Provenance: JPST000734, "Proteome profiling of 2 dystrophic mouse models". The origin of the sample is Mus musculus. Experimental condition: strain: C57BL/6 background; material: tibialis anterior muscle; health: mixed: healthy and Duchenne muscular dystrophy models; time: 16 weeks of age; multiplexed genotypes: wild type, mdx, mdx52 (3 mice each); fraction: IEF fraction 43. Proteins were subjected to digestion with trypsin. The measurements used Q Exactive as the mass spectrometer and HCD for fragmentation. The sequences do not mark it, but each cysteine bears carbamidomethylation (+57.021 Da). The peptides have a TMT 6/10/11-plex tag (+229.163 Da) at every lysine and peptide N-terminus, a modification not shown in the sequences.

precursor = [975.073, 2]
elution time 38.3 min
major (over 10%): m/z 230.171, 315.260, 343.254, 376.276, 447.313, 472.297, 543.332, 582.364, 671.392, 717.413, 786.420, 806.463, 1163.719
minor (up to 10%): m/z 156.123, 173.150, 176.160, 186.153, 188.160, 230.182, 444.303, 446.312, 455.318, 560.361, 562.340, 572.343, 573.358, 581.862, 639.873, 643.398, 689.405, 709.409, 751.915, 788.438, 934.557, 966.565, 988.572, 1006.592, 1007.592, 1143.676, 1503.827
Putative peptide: IEAQN[+0.9840]KPFDAK
How sure: confident
Mods: deamidation on N5
Monoisotopic mass: 1948.1238 Da
Backbone bonds with an ion: 10 of 10
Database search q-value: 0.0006
Assignments: 230.171 = cleaved tag, 315.260 = a1, 343.254 = b1, 376.276 = y1, 444.303 = a2, 447.313 = y2, 455.318 = int KP, 472.297 = b2, 543.332 = b3, 562.340 = y3, 572.343 = b6²⁺, 573.358 = y6-H2O²⁺, 582.364 = y6²⁺, 639.873 = y7²⁺, 643.398 = a4, 671.392 = b4, 709.409 = y4, 717.413 = int N[+0.9840]KPF, 751.915 = b9²⁺, 786.420 = b5, 806.463 = y5, 966.565 = precursor-NH3²⁺, 1143.676 = b6, 1163.719 = y6